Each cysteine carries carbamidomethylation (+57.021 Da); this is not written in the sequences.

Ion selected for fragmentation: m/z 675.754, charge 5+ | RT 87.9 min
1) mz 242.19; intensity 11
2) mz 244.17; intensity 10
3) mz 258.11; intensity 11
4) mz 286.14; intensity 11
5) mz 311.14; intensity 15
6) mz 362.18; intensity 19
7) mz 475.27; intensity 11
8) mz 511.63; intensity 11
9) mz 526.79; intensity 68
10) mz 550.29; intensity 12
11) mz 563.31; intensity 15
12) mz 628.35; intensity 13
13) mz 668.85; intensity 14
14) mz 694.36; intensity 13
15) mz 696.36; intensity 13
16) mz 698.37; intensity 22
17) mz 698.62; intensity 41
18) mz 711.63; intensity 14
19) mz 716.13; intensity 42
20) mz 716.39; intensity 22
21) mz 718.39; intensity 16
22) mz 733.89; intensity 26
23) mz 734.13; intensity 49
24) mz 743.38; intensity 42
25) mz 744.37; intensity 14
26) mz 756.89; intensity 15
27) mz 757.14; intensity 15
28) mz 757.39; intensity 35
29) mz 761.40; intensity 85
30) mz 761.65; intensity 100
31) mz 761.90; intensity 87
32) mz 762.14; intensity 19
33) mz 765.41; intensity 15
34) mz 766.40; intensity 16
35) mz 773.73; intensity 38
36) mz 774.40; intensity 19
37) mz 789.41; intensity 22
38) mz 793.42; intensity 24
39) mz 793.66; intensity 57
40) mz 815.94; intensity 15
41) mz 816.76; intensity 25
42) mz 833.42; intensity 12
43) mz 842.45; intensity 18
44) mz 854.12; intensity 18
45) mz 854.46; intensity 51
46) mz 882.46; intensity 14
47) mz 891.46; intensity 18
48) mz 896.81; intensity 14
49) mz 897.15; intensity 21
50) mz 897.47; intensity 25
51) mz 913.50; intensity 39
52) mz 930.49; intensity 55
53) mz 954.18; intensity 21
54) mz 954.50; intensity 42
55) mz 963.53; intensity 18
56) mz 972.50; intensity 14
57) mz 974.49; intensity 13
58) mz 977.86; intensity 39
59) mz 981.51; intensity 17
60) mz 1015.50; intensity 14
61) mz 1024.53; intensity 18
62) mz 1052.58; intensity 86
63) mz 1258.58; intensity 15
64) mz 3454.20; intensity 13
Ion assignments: 761.40 y11++, 773.73 y18+++, 854.12 y20+++, 896.81 y21+++, 930.49 y22+++, 954.18 y23+++, 977.86 y24+++, 761.90 y11++ isotope, 854.46 y20+++ isotope
Suggested sequence: NAEQAATQLKVQLQEAERRWEEVQSYIR isolated at M+1 (confidence 45%); else VGLFADIEISRNEALIALLNEGEELEELM(+15.99)K (confidence 10%); else something unlisted (confidence 45%)

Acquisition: This one is from Homo sapiens. Digestion enzyme: trypsin. The peptide ions were fragmented by HCD.